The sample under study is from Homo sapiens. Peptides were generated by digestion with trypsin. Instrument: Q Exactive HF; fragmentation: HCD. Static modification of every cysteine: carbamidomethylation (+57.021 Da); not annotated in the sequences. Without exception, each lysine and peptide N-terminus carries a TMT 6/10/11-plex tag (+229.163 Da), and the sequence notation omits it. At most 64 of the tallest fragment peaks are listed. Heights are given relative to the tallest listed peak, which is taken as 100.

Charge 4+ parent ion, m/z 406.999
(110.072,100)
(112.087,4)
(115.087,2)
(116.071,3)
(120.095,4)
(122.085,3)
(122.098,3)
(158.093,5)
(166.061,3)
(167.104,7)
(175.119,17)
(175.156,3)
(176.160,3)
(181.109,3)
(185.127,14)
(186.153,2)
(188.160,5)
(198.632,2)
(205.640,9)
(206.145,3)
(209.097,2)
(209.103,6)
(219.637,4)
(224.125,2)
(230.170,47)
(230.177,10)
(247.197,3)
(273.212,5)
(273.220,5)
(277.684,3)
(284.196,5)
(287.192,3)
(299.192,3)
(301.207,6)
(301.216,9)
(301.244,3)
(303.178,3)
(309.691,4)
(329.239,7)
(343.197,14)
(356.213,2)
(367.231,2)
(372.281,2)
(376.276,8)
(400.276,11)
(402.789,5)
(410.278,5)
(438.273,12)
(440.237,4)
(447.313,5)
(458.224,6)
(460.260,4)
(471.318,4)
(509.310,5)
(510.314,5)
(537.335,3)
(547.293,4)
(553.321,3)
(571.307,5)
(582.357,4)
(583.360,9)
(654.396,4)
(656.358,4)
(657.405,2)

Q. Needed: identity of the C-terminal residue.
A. Lysine, written K.

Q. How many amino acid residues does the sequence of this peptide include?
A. The peptide has 8 residues.

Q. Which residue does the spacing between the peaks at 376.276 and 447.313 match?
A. The two peaks differ by 71.037; this matches alanine (A), residue mass 71.037.

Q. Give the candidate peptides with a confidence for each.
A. TESHHKAK 99%

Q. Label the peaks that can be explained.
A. imm(H) = 110.072, cleaved tag = 230.170, y1 = 376.276, y3^2 = 402.789, y2 = 447.313, b2 = 460.260, y4^2 = 471.318, b3 = 547.293, y6^2 = 583.360

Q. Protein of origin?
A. Histone H2A type 1-B/E (H2AC4, P04908), residues 121 to 128 (shared; other genes: 6).

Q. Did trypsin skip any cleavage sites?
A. 1, located after K6.